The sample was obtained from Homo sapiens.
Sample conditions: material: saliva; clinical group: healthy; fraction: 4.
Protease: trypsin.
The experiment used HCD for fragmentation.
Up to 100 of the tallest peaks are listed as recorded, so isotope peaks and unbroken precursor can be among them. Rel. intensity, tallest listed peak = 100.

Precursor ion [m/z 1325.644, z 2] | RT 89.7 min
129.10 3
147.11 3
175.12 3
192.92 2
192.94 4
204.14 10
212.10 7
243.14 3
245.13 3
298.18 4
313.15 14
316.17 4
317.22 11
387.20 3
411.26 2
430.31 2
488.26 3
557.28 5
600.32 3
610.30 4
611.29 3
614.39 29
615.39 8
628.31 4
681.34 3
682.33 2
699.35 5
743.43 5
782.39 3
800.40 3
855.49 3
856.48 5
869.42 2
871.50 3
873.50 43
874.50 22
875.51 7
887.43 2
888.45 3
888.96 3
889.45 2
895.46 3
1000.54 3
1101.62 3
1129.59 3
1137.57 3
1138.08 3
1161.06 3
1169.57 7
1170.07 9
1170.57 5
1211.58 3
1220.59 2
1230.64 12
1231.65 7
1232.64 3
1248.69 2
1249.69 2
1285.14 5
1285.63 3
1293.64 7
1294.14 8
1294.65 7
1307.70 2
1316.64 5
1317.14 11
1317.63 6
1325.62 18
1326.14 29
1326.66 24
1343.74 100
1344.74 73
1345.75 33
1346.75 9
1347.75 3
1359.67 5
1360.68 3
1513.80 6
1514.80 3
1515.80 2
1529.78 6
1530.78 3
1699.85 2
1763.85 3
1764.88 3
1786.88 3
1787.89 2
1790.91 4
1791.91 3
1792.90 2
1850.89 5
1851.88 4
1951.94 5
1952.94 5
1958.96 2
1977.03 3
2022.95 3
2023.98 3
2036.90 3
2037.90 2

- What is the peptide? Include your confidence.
  - PNTPFAATSSM[Oxidation]GLETEEQEPSIIGK (confident, 99%)

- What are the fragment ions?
  129.10 [y1-H2O], 147.11 [y1], 204.14 [y2], 212.10 [b2], 243.14 [internal LE], 245.13 [internal PF], 298.18 [internal PSI], 313.15 [b3], 316.17 [internal PFA], 317.22 [y3], 387.20 [internal PFAA], 411.26 [internal PSII], 430.31 [y4], 488.26 [internal PFAAT], 557.28 [b5], 600.32 [a6], 610.30 [b6-H2O], 611.29 [b6-NH3], 614.39 [y6], 615.39 [y6 13C], 628.31 [b6], 681.34 [b7-H2O], 682.33 [b7-NH3], 699.35 [b7], 743.43 [y7], 782.39 [b8-H2O], 800.40 [b8], 869.42 [b9-H2O], 871.50 [y8], 887.43 [b9], 1000.54 [y9], 1129.59 [y10], 1137.57 [y22-CH4SO++], 1138.08 [y22-CH4SO++ 13C], 1161.06 [y22-NH3++], 1169.57 [y22++], 1170.07 [y22++ 13C], 1170.57 [y22++ 13C2], 1211.58 [y23-NH3++], 1230.64 [y11], 1231.65 [y11 13C], 1232.64 [y11 13C2], 1293.64 [p-CH4SO++], 1294.14 [p-CH4SO++ 13C], 1294.65 [p-CH4SO++ 13C2], 1316.64 [p-H2O++], 1317.14 [p-NH3++], 1317.63 [p-NH3++ 13C], 1359.67 [y12], 1360.68 [y12 13C], 1529.78 [y14], 1530.78 [y14 13C], 1699.85 [y16-CH4SO], 1763.85 [y16], 1786.88 [y17-CH4SO], 1787.89 [y17-CH4SO 13C], 1850.89 [y17], 1851.88 [y17 13C], 1951.94 [y18], 1952.94 [y18 13C], 1958.96 [y19-CH4SO], 2022.95 [y19], 2036.90 [b19], 2037.90 [b19 13C]

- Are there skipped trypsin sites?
  Missed cleavages: none.